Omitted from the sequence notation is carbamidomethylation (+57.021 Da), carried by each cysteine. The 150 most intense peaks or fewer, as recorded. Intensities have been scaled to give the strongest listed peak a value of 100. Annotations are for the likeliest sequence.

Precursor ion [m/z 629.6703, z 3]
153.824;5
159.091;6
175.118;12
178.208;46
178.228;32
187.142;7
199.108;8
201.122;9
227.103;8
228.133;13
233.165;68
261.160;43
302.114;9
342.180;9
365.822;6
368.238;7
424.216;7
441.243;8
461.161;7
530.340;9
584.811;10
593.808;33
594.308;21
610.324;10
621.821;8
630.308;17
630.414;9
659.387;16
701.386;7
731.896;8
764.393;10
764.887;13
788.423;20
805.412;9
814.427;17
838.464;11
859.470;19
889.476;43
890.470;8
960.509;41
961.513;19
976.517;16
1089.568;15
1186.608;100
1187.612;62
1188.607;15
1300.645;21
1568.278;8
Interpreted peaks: 175.118 (y1), 199.108 (internal PE-CO), 227.103 (internal PE), 228.133 (internal LN), 233.165 (a2), 261.160 (b2), 530.340 (y3), 584.811 (y9-H2O++), 593.808 (y9++), 594.308 (y9++ iso1), 659.387 (y4), 764.393 (y13++), 788.423 (y5), 805.412 (y14-NH3++), 889.476 (y6), 960.509 (y7), 961.513 (y7 iso1), 1089.568 (y8), 1186.608 (y9), 1187.612 (y9 iso1), 1188.607 (y9 iso2), 1300.645 (y10)
Shortlist:
#1 IFVGGLNPEATEEK[GG]IR | 99%
Modifications: a diglycine remnant of ubiquitin on K14
Precursor error: -0.4 ppm
Intensity explained: 66%
Measured neutral mass: 1885.989 Da
Order taken from the database: I1-F2, G4-L6, K14-I15

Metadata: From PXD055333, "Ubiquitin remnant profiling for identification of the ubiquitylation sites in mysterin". The material is from Homo sapiens. Experimental condition: strain: HEK293T; material: cells; extract: K-ε-GG ubiquitin remnant peptide enrichment. Proteins were digested with trypsin. Instrument: Orbitrap Fusion Lumos, HCD.